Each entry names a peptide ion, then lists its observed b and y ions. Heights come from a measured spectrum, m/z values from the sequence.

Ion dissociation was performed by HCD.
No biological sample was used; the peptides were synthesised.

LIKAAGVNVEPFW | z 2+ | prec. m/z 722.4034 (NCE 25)
peak 205.097 20 [y1]
peak 227.175 3 [b2]
peak 352.166 17 [y2]
peak 355.270 1 [b3]
peak 384.242 1 [b8(2+)]
peak 426.307 3 [b4]
peak 433.777 2 [b9(2+)]
peak 449.218 100 [y3]
peak 497.345 7 [b5]
peak 498.298 4 [b10(2+)]
peak 546.824 5 [b11(2+)]
peak 554.366 2 [b6]
peak 578.261 11 [y4]
peak 620.358 2 [b12(2+)]
peak 653.434 18 [b7]
peak 767.477 5 [b8]
peak 791.372 5 [y6]
peak 866.546 11 [b9]
peak 947.462 2 [y8]
peak 995.588 58 [b10]
peak 1018.499 1 [y9]
peak 1089.536 1 [y10]
peak 1092.641 1 [b11]
peak 1217.631 4 [y11]
peak 1239.710 13 [b12]

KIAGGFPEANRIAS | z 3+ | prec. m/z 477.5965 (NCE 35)
peak 106.050 35 [y1]
peak 177.087 13 [y2]
peak 242.186 6 [b2]
peak 313.223 5 [b3]
peak 336.197 5 [b7(2+)]
peak 370.245 2 [b4]
peak 427.266 43 [b5]
peak 429.227 74 [y8(2+)]
peak 446.272 6 [y4]
peak 560.315 36 [y5]
peak 571.309 19 [b11(2+)]
peak 574.335 100 [b6]
peak 627.851 3 [b12(2+)]
peak 631.352 87 [y6]
peak 663.370 3 [b13(2+)]
peak 760.395 47 [y7]
peak 800.430 6 [b8]
peak 857.448 18 [y8]
peak 985.510 2 [b10]

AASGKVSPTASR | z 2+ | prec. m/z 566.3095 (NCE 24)
peak 143.081 7 [b2]
peak 175.119 14 [y1]
peak 230.114 4 [b3]
peak 262.151 4 [y2]
peak 287.135 5 [b4]
peak 415.230 31 [b5]
peak 423.246 12 [y8(2+)]
peak 451.756 24 [y9(2+)]
peak 495.272 92 [y10(2+)]
peak 514.298 50 [b6]
peak 530.791 19 [y11(2+)]
peak 531.289 45 [y5]
peak 601.330 16 [b7]
peak 618.321 99 [y6]
peak 717.389 100 [y7]
peak 845.484 8 [y8]
peak 902.505 7 [y9]
peak 989.537 9 [y10]

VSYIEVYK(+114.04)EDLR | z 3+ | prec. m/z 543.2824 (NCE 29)
peak 175.119 16 [y1]
peak 187.108 44 [b2]
peak 288.203 29 [y2]
peak 350.171 6 [b3]
peak 387.709 11 [y5(2+)]
peak 403.230 25 [y3]
peak 463.255 5 [b4]
peak 469.241 37 [y6(2+)]
peak 518.775 20 [y7(2+)]
peak 532.273 68 [y4]
peak 583.296 22 [y8(2+)]
peak 592.298 17 [b5]
peak 639.838 34 [y9(2+)]
peak 721.370 15 [y10(2+)]
peak 764.886 27 [y11(2+)]
peak 774.410 61 [y5]
peak 937.474 100 [y6]
peak 1036.542 56 [y7]
peak 1165.585 68 [y8]
peak 1278.669 8 [y9]

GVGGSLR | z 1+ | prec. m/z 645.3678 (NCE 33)
peak 157.097 6 [b2]
peak 175.119 100 [y1]
peak 271.140 8 [b4]
peak 288.203 10 [y2]
peak 358.172 14 [b5]
peak 432.257 6 [y4]
peak 471.256 8 [b6]
peak 489.278 13 [y5]

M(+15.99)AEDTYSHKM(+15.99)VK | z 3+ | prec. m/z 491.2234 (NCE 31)
peak 147.113 38 [y1]
peak 219.080 24 [b2]
peak 246.181 8 [y2]
peak 329.689 20 [y5(2+)]
peak 348.122 10 [b3]
peak 373.205 24 [y6(2+)]
peak 393.217 16 [y3]
peak 454.737 18 [y7(2+)]
peak 463.149 5 [b4]
peak 505.260 55 [y8(2+)]
peak 521.312 26 [y4]
peak 562.774 63 [y9(2+)]
peak 627.295 100 [y10(2+)]
peak 658.370 22 [y5]
peak 662.814 79 [y11(2+)]
peak 745.403 28 [y6]
peak 908.466 10 [y7]
peak 1124.541 7 [y9]

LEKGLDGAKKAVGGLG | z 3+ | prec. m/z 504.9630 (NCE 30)
peak 189.123 17 [y2]
peak 243.134 30 [b2]
peak 246.145 2 [y3]
peak 303.166 3 [y4]
peak 328.684 2 [b6(2+)]
peak 371.229 2 [b3]
peak 392.714 3 [b8(2+)]
peak 402.235 2 [y5]
peak 428.250 4 [b4]
peak 429.264 32 [y10(2+)]
peak 486.777 3 [y11(2+)]
peak 520.809 6 [b10(2+)]
peak 541.334 7 [b5]
peak 556.327 6 [b11(2+)]
peak 571.830 36 [y13(2+)]
peak 601.367 6 [y7]
peak 605.861 10 [b12(2+)]
peak 634.372 8 [b13(2+)]
peak 635.878 100 [y14(2+)]
peak 656.361 20 [b6]
peak 662.883 55 [b14(2+)]
peak 700.399 39 [y15(2+)]
peak 713.383 3 [b7]
peak 719.425 7 [b15(2+)]
peak 729.462 4 [y8]
peak 784.420 9 [b8]
peak 857.520 5 [y10]
peak 972.547 2 [y11]

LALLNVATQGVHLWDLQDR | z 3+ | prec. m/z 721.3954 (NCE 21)
peak 185.128 22 [b2]
peak 298.213 33 [b3]
peak 411.297 12 [b4]
peak 525.340 5 [b5]
peak 531.289 4 [y4]
peak 541.773 7 [y8(2+)]
peak 619.817 10 [y10(2+)]
peak 624.408 11 [b6]
peak 646.315 3 [y5]
peak 683.847 5 [y11(2+)]
peak 695.445 3 [b7]
peak 734.371 23 [y12(2+)]
peak 769.889 89 [y13(2+)]
peak 819.423 32 [y14(2+)]
peak 832.395 3 [y6]
peak 876.445 100 [y15(2+)]
peak 932.987 51 [y16(2+)]
peak 989.529 29 [y17(2+)]
peak 1025.047 5 [y18(2+)]
peak 1082.538 3 [y8]

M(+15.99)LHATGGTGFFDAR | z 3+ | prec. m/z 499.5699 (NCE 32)
peak 175.119 10 [y1]
peak 246.156 100 [y2]
peak 254.629 11 [y4(2+)]
peak 328.164 5 [y5(2+)]
peak 361.183 43 [y3]
peak 398.186 12 [b3]
peak 469.223 7 [b4]
peak 508.251 84 [y4]
peak 570.270 8 [b5]
peak 627.292 5 [b6]
peak 655.320 25 [y5]
peak 684.313 15 [b7]
peak 712.341 33 [y6]
peak 785.361 4 [b8]
peak 813.389 1 [y7]
peak 842.383 19 [b9]
peak 989.451 3 [b10]

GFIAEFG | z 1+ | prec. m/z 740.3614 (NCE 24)
peak 223.108 7 [y2]
peak 318.181 10 [b3]
peak 352.150 12 [y3]
peak 389.218 20 [b4]
peak 423.187 14 [y4]
peak 518.261 100 [b5]
peak 665.329 79 [b6]

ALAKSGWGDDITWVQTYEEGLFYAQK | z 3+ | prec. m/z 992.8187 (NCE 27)
peak 147.113 22 [y1]
peak 185.128 17 [b2]
peak 256.166 9 [b3]
peak 275.171 22 [y2]
peak 346.208 60 [y3]
peak 384.261 9 [b4]
peak 501.238 10 [b10(2+)]
peak 509.272 68 [y4]
peak 528.314 6 [b6]
peak 557.780 21 [b11(2+)]
peak 608.304 28 [b12(2+)]
peak 656.340 67 [y5]
peak 701.344 29 [b13(2+)]
peak 714.393 15 [b7]
peak 738.854 8 [y12(2+)]
peak 750.878 15 [b14(2+)]
peak 769.424 23 [y6]
peak 771.415 7 [b8]
peak 788.388 8 [y13(2+)]
peak 814.907 11 [b15(2+)]
peak 826.446 90 [y7]
peak 865.431 24 [b16(2+)]
peak 955.488 68 [y8]
peak 1001.469 37 [b10]
peak 1084.531 82 [y9]
peak 1104.516 10 [b20(2+)]
peak 1114.553 50 [b11]
peak 1215.600 73 [b12]
peak 1247.594 100 [y10]
peak 1348.642 82 [y11]
peak 1401.680 41 [b13]
peak 1476.701 77 [y12]
peak 1500.748 43 [b14]
peak 1575.769 26 [y13]
peak 1628.807 9 [b15]
peak 1862.896 7 [y15]

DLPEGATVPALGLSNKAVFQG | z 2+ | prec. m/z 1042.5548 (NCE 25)
peak 204.098 9 [y2]
peak 229.118 2 [b2]
peak 326.171 1 [b3]
peak 351.166 24 [y3]
peak 450.235 2 [y4]
peak 455.214 3 [b4]
peak 512.235 4 [b5]
peak 521.272 2 [y5]
peak 583.272 13 [b6]
peak 649.367 2 [y6]
peak 651.364 2 [y13(2+)]
peak 684.320 11 [b7]
peak 763.410 3 [y7]
peak 783.388 36 [b8]
peak 815.452 2 [y17(2+)]
peak 817.941 3 [b17(2+)]
peak 850.442 7 [y8]
peak 867.475 5 [b18(2+)]
peak 928.499 100 [y19(2+)]
peak 941.009 5 [b19(2+)]
peak 963.526 2 [y9]
peak 985.041 1 [y20(2+)]
peak 1005.039 7 [b20(2+)]
peak 1020.547 15 [y10]
peak 1064.562 4 [b11]
peak 1121.584 2 [b12]
peak 1133.631 5 [y11]
peak 1204.668 2 [y12]
peak 1234.668 2 [b13]
peak 1301.721 82 [y13]
peak 1400.790 5 [y14]
peak 1501.837 3 [y15]